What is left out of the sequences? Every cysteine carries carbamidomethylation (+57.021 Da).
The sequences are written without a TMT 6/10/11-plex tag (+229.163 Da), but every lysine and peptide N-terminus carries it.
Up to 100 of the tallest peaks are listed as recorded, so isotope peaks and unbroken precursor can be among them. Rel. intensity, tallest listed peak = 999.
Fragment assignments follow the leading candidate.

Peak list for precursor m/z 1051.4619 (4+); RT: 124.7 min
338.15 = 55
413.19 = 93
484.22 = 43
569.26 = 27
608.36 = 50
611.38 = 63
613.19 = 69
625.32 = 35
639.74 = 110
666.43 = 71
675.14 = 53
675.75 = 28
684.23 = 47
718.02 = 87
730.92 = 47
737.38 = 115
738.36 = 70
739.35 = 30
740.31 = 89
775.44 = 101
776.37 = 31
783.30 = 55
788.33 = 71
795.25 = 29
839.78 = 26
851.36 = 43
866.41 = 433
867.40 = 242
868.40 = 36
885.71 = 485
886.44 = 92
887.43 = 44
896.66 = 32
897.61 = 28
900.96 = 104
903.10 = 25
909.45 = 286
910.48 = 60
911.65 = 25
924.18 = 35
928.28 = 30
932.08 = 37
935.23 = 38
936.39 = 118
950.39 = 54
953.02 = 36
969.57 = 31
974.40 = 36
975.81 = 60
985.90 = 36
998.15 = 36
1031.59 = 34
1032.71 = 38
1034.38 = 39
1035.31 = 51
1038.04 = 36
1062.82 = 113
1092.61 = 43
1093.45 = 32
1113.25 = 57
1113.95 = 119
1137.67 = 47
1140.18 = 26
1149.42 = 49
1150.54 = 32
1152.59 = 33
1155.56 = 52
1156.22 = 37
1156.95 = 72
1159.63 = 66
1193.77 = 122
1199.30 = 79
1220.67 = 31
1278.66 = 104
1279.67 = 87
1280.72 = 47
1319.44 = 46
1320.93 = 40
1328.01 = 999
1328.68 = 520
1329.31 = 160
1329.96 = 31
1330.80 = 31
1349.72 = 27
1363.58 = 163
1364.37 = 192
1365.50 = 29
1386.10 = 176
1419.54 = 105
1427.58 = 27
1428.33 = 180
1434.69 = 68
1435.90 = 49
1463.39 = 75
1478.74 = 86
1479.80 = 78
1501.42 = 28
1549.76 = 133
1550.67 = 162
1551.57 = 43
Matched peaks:
- y2+, 338.15
- y5+, 625.32
- y6+, 788.33
- y7+, 974.40
- y8+, 1137.67
- y11+, 1434.69
- y11++, 718.02
- y15++, 1062.82
- y16++, 1155.56
- y19++, 1328.01
- y19+++, 885.71
- y20++, 1363.58
- y20+++, 909.45
- y22++, 1463.39
- b4+, 737.38
- b5+, 866.41
- b7+, 1092.61
- b9+, 1278.66
- b10+, 1349.72
- b11+, 1478.74
- b12+, 1549.76
- b12++, 775.44
- b4+ M+1, 738.36
- b5+ M+1, 867.40
- b7+ M+1, 1093.45
- b9+ M+1, 1279.67
- b11+ M+1, 1479.80
Matches: {"CFAEEPEGEAEAPCSWGCDKPEAYWYATDYR": "99%"}
Monoisotopic mass: 4201.8174 Da | Mass error: +0.3 ppm | Explained intensity: 46% | Cleavages seen: 15 of 30 | From protein: Dipeptidyl peptidase 1 (PAPYR_160, A0ABQ8UV17) | Position in protein: 276-306 | Species: Paratrimastix pyriformis | Observed mass: 4201.818 Da | Stretches of unproven order: C1-E4, P6-E7, G8-E9, P13-S15, G17-K20, P21-A23, A27-D29, Y30-R31

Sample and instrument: The sample is from Paratrimastix pyriformis. The sample: material: cells; tmt channels: differential centrifugation subcellular fractions (LOPIT). Enzyme: trypsin. Acquisition: CID on Orbitrap Fusion. Fragment tolerance: 0.5 m/z.